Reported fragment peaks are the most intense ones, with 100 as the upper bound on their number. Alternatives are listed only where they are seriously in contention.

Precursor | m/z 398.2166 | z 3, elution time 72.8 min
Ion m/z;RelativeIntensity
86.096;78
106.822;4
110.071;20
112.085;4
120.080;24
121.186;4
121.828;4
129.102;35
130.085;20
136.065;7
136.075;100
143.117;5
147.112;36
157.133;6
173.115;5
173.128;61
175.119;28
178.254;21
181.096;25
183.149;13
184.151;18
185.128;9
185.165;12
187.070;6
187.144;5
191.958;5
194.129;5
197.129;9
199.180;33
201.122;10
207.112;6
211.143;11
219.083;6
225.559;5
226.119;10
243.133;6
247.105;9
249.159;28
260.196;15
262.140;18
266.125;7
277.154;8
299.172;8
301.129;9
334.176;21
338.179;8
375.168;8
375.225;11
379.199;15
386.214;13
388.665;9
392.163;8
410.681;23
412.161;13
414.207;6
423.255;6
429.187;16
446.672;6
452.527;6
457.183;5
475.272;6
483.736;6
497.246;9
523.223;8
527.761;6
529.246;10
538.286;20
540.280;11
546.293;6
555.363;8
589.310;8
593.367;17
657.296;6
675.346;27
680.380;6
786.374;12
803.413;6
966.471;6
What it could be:
#1 LLYQHYLDK | almost certain
Modifications: none
Molecular formula: C57H85N13O15
Monoisotopic mass: 1191.6288 Da
Precursor mass error: -0.7 ppm
Backbone bonds with an ion: 8 of 8
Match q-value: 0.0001
Measured neutral mass: 1191.628 Da
Residues whose order the peaks leave open: none
Peak labels:
86.096	immonium L/I
110.071	immonium H
129.102	y1-H2O
130.085	y1-NH3
136.075	immonium Y
147.112	y1
199.180	a2
262.140	y2
338.179	y5++
375.225	y3
429.187	YQH internal
483.736	y7++
538.286	y4
540.280	y8++
675.346	y5
786.374	y6-NH3
803.413	y6
966.471	y7

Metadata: The sample: organism: Saccharomyces cerevisiae. Proteolysis was carried out with trypsin. Precursors were fragmented using HCD.